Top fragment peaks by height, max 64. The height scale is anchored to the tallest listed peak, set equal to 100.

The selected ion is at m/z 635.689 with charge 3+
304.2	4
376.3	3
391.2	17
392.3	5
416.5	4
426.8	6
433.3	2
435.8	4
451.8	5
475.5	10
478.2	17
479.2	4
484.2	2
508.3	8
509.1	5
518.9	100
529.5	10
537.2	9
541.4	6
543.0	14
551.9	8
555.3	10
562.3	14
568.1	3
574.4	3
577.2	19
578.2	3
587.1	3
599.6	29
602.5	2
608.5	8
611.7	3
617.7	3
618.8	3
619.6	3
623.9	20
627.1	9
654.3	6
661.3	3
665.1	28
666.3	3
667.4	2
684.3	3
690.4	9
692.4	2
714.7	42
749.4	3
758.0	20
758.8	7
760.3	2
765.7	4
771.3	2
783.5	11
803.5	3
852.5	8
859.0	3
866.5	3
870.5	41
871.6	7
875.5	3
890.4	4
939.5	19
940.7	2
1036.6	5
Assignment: [+229.1629]-VTSGQEALSLLVSSER
P(correct): 90%
Calculated monoisotopic mass: 1904.0418 Da | Bonds covered: 9 of 15 | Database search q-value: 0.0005 | From protein: Cell division cycle protein 123 (PAPYR_4889, A0ABQ8UIP7) | Location: 140-155 | Taxon: Paratrimastix pyriformis | Observed mass: 1904.045 Da
Fragment ions:
304.2  y2
391.2  y3
392.3  y3 isotope
478.2  y4
479.2  y4 isotope
508.3  b8++
543.0  b9-H2O++
551.9  b9++
574.4  b4
577.2  y5
578.2  y5 isotope
599.6  b10-H2O++
602.5  y11++
665.1  b11++
690.4  y6
714.7  b12++
758.0  b13++
890.4  y8

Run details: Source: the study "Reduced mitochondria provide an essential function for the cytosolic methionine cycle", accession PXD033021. Sample source (organism): Paratrimastix pyriformis. Recorded for this sample: material: cells; tmt channels: differential centrifugation subcellular fractions (LOPIT). Digestion was done with trypsin. Acquisition: CID on Orbitrap Fusion. Fragment m/z values are accurate only to about 0.5.